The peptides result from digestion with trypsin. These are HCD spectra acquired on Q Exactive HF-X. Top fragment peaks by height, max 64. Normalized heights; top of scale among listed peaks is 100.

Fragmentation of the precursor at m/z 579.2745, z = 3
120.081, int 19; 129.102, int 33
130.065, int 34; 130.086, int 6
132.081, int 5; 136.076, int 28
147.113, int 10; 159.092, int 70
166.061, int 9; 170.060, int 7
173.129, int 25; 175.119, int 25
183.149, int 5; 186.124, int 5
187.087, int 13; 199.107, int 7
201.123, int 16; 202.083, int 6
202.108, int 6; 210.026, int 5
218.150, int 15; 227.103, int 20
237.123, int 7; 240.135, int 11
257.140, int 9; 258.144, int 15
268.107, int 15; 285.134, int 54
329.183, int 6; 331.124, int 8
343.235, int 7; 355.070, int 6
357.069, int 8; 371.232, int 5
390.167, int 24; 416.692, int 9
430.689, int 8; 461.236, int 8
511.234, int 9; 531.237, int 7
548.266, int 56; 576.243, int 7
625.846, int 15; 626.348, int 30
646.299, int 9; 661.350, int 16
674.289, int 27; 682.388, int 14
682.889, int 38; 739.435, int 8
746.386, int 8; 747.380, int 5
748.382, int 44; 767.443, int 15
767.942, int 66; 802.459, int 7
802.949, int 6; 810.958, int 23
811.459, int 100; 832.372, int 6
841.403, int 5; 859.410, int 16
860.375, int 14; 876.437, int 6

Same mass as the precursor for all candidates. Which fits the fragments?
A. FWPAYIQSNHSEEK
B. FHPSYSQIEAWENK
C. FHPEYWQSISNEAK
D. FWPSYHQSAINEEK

The answer is C.

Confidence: very strong, 99%
Fragment assignments:
159.092	W immonium
548.266	y5
285.134	b2
748.382	y7
129.102	y1-H2O
136.076	Y immonium
674.289	b5
390.167	int PEY
120.081	F immonium
859.410	y8-NH3
661.350	y6
201.123	y2-NH3
218.150	y2
860.375	b6
147.113	y1
257.140	a2
511.234	b4
646.299	a5
461.236	y4
430.689	b6++
331.124	int SNE
576.243	int PEYW
531.237	y5-NH3
130.086	y1-NH3
876.437	y8
832.372	a6
329.183	y3-H2O